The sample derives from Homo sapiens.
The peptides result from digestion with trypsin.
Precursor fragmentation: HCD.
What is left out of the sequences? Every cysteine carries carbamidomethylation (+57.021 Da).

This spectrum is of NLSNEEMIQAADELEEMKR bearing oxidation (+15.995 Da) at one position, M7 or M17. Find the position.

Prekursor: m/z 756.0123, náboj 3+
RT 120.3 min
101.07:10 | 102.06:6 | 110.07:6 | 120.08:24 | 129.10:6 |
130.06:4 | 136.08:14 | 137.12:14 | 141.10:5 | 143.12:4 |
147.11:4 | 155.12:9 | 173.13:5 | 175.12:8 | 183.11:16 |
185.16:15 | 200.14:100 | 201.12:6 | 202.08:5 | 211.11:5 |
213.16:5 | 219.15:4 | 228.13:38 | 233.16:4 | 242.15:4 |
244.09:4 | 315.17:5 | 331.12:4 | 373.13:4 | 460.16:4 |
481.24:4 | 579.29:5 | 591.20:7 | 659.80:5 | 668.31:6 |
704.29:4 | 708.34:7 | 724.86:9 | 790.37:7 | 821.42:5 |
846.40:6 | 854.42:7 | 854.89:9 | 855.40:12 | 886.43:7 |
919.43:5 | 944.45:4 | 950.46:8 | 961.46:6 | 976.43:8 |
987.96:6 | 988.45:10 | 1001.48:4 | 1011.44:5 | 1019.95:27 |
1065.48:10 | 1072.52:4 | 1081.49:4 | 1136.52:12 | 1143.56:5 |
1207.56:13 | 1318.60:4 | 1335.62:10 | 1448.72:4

M17 bears the modification, and the peptide is NLSNEEMIQAADELEEM[Oxidation]KR. Ion evidence (y8 at 1065.48, y9 at 1136.52 and y10 at 1207.56) fits M17, not M7.

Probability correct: 0.99
Fragment assignments: 175.12 (y1), 579.29 (y4), 708.34 (y5), 821.42 (y6), 950.46 (y7), 1065.48 (y8), 1136.52 (y9), 1207.56 (y10), 1335.62 (y11), 668.31 (y11++), 1448.72 (y12), 724.86 (y12++), 790.37 (y13++), 854.89 (y14++), 919.43 (y15++), 976.43 (y16++), 1019.95 (y17++), 228.13 (b2), 315.17 (b3), 1001.48 (y8-CH4SO), 1143.56 (y10-CH4SO), 1318.60 (y11-NH3), 659.80 (y11-NH3++), 987.96 (y17-CH4SO++), 1011.44 (y17-NH3++), 211.11 (b2-NH3), 200.14 (a2), 173.13 (internal-LS-CO), 183.11 (internal-LS-H2O), 201.12 (internal-LS), 202.08 (internal-SN), 242.15 (internal-IQ), 244.09 (internal-NE), 331.12 (internal-SNE), 373.13 (internal-NEE), 460.16 (internal-SNEE), 101.07 (imm(Q)), 102.06 (imm(E)), 855.40 (y14++ 13C), 988.45 (y17-CH4SO++ 13C)